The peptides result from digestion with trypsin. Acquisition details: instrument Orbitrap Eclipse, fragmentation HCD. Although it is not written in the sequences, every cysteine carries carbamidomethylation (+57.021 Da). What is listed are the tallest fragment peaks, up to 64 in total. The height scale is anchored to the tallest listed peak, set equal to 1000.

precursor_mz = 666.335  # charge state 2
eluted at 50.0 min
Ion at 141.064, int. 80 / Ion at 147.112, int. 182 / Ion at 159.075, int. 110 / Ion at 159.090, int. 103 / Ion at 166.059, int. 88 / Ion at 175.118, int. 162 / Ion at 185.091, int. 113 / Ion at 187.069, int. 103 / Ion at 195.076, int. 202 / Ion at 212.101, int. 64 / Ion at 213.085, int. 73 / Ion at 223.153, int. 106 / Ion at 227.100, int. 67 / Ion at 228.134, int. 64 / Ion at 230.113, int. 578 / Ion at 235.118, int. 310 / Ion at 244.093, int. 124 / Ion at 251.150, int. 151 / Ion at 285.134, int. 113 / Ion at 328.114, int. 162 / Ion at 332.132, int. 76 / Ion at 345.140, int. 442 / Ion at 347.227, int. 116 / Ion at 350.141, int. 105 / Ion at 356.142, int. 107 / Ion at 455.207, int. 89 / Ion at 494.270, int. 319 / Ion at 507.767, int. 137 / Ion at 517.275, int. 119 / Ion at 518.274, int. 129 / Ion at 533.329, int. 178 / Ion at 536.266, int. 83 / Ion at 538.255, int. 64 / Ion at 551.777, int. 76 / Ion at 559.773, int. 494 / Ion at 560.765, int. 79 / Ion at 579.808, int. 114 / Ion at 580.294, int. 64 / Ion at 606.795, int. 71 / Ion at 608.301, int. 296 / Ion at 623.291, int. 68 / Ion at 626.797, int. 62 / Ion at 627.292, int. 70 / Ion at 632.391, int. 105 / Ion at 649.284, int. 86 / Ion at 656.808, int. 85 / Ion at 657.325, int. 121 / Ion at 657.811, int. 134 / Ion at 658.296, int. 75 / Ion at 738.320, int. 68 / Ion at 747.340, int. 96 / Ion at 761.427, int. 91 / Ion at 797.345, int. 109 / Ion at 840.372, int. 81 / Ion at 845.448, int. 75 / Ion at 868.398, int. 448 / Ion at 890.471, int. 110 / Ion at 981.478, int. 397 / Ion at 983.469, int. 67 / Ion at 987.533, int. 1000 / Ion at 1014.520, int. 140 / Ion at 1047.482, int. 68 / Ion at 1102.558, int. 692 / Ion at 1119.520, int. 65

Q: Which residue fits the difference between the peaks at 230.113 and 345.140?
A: That is a gap of 115.027, so it matches aspartate (D) (residue mass 115.027).

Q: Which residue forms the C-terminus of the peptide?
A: Residue: lysine (K).

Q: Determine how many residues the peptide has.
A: 12 residues in total.

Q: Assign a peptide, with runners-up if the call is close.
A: TQDPEEVSVTVK 99%

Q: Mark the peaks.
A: 147.112 = y1 | 212.101 = b2-H2O | 213.085 = b2-NH3 | 227.100 = int. PE | 230.113 = b2 | 244.093 = int. QD | 328.114 = b3-NH3 | 345.140 = b3 | 347.227 = y3 | 356.142 = int. PEE | 494.270 = y9²⁺ | 533.329 = y5 | 551.777 = y10²⁺ | 632.391 = y6 | 657.325 = precursor-H2O²⁺ | 890.471 = y8 | 987.533 = y9 | 1102.558 = y10

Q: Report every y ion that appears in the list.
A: y1, y3, y5, y6, y8, y9 and y10.

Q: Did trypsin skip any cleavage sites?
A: No missed cleavages.

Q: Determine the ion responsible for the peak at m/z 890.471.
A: Peak at m/z 890.471, assigned y8: the last 8 residues (EEVSVTVK), charge 1+.